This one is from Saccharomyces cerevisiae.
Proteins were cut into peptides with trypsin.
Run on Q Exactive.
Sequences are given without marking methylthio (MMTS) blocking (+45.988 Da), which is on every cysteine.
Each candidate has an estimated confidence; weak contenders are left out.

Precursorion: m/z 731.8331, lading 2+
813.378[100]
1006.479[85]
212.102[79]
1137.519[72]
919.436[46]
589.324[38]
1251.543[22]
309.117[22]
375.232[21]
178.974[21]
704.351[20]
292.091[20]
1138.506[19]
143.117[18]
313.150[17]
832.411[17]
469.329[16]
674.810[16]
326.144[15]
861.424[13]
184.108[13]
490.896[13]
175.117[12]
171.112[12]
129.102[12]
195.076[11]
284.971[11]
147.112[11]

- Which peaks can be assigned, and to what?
  175.117 y(1) | 375.232 y(3) | 589.324 y(5) | 704.351 y(6) | 832.411 y(7) | 919.436 y(8) | 1006.479 y(9) | 1137.519 y(10) | 1251.543 y(11) | 674.810 y(12)²⁺ | 212.102 b(2) | 326.144 b(3) | 195.076 b(2)-NH3 | 309.117 b(3)-NH3 | 184.108 a(2)

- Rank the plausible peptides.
  NPNMSSQDVDLSR
Assignment confidence: 0.99